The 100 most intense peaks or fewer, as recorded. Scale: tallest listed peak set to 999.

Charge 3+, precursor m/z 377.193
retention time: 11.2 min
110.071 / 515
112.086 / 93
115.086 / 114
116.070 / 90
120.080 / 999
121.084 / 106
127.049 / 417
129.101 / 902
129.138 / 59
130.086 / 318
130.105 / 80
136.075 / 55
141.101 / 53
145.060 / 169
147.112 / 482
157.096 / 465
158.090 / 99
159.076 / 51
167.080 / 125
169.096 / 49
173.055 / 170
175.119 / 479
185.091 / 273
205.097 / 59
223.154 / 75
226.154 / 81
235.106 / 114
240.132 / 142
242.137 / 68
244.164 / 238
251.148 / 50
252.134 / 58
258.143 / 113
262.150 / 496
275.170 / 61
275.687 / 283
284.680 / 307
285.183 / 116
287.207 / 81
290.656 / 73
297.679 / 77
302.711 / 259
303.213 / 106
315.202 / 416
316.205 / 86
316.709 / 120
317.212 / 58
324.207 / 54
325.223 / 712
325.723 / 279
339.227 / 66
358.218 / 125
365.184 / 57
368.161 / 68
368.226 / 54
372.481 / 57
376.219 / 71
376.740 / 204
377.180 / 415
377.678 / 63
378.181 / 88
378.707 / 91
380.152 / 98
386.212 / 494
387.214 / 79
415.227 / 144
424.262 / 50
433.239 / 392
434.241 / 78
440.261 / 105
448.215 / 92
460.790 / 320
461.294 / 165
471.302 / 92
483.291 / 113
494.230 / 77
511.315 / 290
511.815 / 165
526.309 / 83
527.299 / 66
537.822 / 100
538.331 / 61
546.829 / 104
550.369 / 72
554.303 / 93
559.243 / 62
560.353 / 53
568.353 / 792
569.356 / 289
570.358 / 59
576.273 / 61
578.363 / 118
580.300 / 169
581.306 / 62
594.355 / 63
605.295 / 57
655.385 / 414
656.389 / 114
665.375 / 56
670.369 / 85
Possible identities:
1. RTGAPAQADSR 90%
PTMs: none; Chemical formula: C44H76N18O17; Matched intensity: 13%; Bonds covered: 7 of 10; Taxon: Homo sapiens; Precursor neutral mass: 1128.557 Da; Order not shown by the fragments: R1-G3, A8-D9
Peak labels: R-NH3 immonium 112.086, b3^2+ 158.090, y1 175.119, b5^2+ 242.137, y2 262.150, a4 358.218, b4 386.212, b4 iso1 387.214, y4 448.215, a6 526.309, b6 554.303, y5-NH3 559.243, y5 576.273

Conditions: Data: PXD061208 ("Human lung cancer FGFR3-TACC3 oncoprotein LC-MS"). The biological source of the sample is Homo sapiens. RIPA lysis, anti-FLAG M2 bead immunoprecipitation, FASP trypsin digestion; nanoLC (C18, 60 min gradient) on Orbitrap Exploris 480 with FAIMS (-40/-60 V), DDA HCD, label-free. Digested with trypsin. The measurements used Orbitrap Exploris 480 as the mass spectrometer and HCD for fragmentation.